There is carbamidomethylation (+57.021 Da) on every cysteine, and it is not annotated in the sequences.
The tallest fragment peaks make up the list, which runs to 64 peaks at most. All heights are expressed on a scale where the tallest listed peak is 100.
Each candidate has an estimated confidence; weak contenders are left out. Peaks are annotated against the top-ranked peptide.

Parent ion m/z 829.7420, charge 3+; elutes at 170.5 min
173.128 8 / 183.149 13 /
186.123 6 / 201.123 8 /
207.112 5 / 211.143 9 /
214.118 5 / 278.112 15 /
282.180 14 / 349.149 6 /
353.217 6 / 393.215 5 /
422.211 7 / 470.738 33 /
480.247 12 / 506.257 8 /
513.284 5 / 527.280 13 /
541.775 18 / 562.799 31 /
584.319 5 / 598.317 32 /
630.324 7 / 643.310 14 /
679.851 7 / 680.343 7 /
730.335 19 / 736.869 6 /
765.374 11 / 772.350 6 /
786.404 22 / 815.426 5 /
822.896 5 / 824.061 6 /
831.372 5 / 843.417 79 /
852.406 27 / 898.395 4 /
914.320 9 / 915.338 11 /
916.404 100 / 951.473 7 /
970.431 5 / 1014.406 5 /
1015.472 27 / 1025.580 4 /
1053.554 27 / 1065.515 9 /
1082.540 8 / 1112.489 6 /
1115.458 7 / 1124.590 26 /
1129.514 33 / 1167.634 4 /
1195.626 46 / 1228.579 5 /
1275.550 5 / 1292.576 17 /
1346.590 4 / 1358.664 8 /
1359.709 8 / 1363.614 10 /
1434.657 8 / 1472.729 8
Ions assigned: 393.215: y3 +M[Oxidation]VK, 480.247: y4 +S, 643.310: y5 +Y, 772.350: y6 +E, 916.404: y8 +SG, 1015.472: y9 +V, 1129.514: y10 +N, 1292.576: y11 +Y, 1363.614: y12 +A, 1434.657: y13 +A, 822.896: y15 2+ +PI, 730.335: b6, 843.417: b7 +L, 422.211: b7 2+, 470.738: b8 2+ +P, 1053.554: b9 +I, 527.280: b9 2+, 1124.590: b10 +A, 562.799: b10 2+, 1195.626: b11 +A, 598.317: b11 2+, 679.851: b12 2+ +Y, 1472.729: b13 +N, 736.869: b13 2+, 786.404: b14 2+ +V, 765.374: y7-CH4SO, 852.406: y8-CH4SO, 898.395: y8-H2O, 951.473: y9-CH4SO, 1065.515: y10-CH4SO, 1112.489: y10-NH3, 1228.579: y11-CH4SO, 1275.550: y11-NH3, 1346.590: y12-NH3, 815.426: a7, 1167.634: a11, 824.061: p-NH3 3+, 183.149: internal LP-CO, 186.123: internal NV-CO, 211.143: internal LP, 214.118: internal NV, 278.112: internal YN, 282.180: internal PIA, 349.149: internal AYN, 353.217: internal PIAA, 630.324: internal PIAAYN
Candidates:
1. LRN[Deamidated]ESELPIAAYNVSGEYSM[Oxidation]VK (high)
Modified residues: deamidation on N3 and oxidation on M20
Elemental formula: C108H171N27O38S
Theoretical neutral mass: 2486.1999 Da
Precursor mass error: +1.7 ppm
Explained intensity: 85%
Backbone bonds with an ion: 13 of 21
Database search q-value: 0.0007
Precursor neutral mass: 2486.204 Da

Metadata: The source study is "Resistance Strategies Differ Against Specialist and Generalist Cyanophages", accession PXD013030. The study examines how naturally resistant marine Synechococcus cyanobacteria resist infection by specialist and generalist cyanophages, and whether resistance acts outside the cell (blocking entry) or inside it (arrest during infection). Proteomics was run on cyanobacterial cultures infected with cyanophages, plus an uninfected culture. Conditions of this sample: organism: Synechococcus; treatment: cyanophage infection. Cleavage enzyme: trypsin. Instrument = Q Exactive; fragmentation = HCD.